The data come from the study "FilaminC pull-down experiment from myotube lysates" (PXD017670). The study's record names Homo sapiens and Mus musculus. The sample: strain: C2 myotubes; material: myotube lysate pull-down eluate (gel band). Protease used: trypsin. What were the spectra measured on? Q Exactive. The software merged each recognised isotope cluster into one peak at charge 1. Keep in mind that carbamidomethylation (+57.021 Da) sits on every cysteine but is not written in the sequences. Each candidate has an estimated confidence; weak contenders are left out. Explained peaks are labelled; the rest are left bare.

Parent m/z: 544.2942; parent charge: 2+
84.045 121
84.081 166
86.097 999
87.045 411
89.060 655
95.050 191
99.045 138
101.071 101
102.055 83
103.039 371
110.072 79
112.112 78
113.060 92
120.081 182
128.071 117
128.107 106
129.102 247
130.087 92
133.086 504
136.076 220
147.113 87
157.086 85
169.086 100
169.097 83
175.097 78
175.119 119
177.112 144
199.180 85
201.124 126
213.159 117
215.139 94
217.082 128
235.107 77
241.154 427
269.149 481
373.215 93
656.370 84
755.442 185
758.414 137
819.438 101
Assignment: not identified
Precursor neutral mass: 1086.574 Da